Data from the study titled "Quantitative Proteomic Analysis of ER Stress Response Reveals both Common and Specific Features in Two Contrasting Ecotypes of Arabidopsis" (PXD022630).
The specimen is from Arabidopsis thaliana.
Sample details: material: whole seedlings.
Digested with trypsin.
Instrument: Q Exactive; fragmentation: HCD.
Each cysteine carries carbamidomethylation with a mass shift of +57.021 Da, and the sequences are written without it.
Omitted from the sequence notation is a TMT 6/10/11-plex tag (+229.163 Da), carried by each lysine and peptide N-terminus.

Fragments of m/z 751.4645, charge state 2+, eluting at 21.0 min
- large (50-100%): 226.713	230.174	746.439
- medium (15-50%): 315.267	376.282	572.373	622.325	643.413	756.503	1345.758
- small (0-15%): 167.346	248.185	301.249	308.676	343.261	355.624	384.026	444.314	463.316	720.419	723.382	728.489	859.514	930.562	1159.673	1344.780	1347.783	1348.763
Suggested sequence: LTQAIPGESK (prob. 99%)
Mods: only the fixed ones
Formula: C61[13C]8H118N14[15N]2O20
Error: +15.1 ppm
Matched intensity: 62%
Backbone bonds with an ion: 7 of 9
Measured neutral mass: 1500.914 Da
Annotation:
- 230.174: cleaved tag
- 746.439: y5
- 376.282: y1
- 643.413: b4
- 756.503: b5
- 572.373: b3
- 315.267: a1
- 463.316: y2
- 444.314: b2
- 343.261: b1
- 930.562: y7
- 1159.673: y9
- 859.514: y6